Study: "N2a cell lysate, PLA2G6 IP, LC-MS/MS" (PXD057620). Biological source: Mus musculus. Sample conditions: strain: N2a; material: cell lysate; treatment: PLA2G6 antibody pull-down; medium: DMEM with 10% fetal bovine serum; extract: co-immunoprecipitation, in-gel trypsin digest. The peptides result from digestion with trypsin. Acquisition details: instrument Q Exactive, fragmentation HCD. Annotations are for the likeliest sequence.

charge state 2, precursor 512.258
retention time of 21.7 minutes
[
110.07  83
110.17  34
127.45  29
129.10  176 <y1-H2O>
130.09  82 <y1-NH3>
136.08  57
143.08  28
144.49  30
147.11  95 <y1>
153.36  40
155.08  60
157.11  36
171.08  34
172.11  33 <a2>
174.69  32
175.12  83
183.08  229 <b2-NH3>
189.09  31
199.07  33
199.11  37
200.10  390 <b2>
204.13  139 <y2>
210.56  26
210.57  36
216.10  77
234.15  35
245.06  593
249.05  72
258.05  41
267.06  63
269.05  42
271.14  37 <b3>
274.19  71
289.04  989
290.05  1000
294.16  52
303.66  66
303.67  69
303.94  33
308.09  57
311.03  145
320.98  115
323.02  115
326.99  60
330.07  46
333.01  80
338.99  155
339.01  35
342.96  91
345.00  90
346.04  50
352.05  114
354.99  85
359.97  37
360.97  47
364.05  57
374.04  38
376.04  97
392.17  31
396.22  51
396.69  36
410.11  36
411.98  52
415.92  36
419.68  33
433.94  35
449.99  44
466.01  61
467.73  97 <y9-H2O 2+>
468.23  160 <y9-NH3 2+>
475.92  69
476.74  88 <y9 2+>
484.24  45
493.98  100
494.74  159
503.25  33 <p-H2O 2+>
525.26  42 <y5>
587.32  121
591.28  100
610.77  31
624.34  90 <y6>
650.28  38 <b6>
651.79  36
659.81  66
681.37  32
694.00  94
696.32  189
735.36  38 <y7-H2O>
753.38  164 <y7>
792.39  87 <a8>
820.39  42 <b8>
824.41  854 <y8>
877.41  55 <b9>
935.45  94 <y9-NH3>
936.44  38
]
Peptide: AQAEVEGLGK and a sodium ion in place of a proton (+21.982 Da), position not fixed by the fragments (fairly confident, 90%)
Organism: Mus musculus